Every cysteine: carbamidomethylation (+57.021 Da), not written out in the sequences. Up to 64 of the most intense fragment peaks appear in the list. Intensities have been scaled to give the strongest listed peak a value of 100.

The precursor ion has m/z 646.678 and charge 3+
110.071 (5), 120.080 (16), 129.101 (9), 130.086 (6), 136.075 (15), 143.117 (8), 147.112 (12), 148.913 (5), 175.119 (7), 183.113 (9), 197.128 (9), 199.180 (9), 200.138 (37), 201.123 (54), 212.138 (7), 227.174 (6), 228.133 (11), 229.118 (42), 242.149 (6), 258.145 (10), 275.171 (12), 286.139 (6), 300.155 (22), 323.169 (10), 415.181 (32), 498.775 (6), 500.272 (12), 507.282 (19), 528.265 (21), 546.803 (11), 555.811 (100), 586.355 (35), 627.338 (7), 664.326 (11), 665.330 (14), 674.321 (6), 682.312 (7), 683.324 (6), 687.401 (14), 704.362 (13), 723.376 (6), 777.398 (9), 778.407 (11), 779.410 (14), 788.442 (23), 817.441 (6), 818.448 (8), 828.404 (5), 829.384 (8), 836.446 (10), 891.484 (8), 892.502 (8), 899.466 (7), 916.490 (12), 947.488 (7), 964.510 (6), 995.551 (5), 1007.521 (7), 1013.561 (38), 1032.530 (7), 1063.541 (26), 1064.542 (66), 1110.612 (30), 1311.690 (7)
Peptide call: DLADLVGGSPPQTTPTIQK
Certainty: very high, 99%
PTMs: none | Theoretical neutral mass: 1937.0106 Da | Matched intensity: 56% | Taxon: Toxoplasma gondii
Marked peaks:
147.112,y1+
275.171,y2+
586.355,y5+
687.401,y6+
788.442,y7+
1013.561,y9+
507.282,y9++
1110.612,y10+
555.811,y10++
1311.690,y13+
229.118,b2+
300.155,b3+
415.181,b4+
528.265,b5+
627.338,b6+
828.404,b9+
129.101,y1-H2O+
130.086,y1-NH3+
258.145,y2-NH3+
995.551,y9-H2O+
498.775,y9-NH3++
546.803,y10-H2O++
201.123,a2+
500.272,a5+
242.149,IQ internal
323.169,PPQ internal

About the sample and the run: Species sampled: Toxoplasma gondii ME49. Sample conditions: strain: ME49; extract: in-gel tryptic digest. Protein digestion was performed with trypsin. Spectra were acquired on Orbitrap Eclipse.